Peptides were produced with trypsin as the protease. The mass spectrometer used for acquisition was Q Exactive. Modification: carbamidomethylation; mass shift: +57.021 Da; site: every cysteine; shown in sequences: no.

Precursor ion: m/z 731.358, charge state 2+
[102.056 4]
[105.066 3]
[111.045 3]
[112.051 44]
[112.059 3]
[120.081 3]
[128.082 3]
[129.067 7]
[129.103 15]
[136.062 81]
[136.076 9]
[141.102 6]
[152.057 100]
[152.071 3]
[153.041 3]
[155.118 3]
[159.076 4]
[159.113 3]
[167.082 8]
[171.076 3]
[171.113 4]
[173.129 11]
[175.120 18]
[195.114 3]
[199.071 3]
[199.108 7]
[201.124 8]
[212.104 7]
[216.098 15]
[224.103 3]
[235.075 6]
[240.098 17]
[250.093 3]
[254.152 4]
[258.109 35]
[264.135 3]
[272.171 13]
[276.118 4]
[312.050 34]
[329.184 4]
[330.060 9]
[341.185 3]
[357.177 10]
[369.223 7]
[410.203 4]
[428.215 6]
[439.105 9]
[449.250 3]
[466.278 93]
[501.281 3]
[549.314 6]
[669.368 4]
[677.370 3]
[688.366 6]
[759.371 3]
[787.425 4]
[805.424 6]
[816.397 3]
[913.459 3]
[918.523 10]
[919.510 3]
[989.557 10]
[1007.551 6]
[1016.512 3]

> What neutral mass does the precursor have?
Applying (m/z − 1.00728) × 2 yields 1460.701 Da.

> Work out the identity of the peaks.
175.120 -> y1+; 272.171 -> y2+; 369.223 -> y3+; 466.278 -> y4+; 1016.512 -> y8+; 276.118 -> b3+; 449.250 -> y4-NH3+; 549.314 -> y5-H3PO4+; 677.370 -> y6-H3PO4+; 805.424 -> y7-H3PO4+; 918.523 -> y8-H3PO4+; 989.557 -> y9-H3PO4+; 258.109 -> b3-H2O+; 357.177 -> b4-H2O+; 428.215 -> b5-H2O+; 669.368 -> b7-H2O+

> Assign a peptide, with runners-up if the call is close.
SSTVALQQT[Phospho]PPPR
Posterior probability: 90%
Not ruled out: SST[Phospho]VALQQTPPPR - 5%

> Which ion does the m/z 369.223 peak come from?
For m/z 369.223, the assignment is y3+: the last 3 residues (PPR), charge 1+.